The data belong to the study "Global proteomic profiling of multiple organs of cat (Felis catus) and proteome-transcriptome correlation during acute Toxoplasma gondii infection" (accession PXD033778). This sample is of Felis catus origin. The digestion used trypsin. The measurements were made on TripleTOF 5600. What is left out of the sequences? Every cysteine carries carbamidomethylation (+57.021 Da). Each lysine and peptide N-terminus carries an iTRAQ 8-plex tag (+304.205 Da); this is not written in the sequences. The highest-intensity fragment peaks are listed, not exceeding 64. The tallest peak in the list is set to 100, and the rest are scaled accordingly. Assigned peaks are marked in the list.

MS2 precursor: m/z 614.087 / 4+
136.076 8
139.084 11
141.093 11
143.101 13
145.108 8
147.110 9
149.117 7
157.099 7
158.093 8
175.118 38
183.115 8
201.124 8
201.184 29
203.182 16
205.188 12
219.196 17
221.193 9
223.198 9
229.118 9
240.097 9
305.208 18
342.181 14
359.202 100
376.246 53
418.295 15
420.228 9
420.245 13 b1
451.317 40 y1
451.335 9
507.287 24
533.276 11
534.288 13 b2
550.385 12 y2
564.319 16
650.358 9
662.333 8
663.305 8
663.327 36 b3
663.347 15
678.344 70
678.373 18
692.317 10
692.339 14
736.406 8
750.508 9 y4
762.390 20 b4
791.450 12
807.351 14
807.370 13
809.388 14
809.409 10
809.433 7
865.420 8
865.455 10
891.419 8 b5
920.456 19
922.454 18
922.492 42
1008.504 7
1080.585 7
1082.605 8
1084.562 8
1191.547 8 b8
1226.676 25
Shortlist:
1. DNEVEQGDLAQSLSLVK (probable)
Modified residues: only the fixed ones
Chemical formula: C91[13C]14H177N27[15N]2O37
Explained intensity: 15%
Bonds covered: 9 of 16
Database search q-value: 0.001
Precursor neutral mass: 2452.319 Da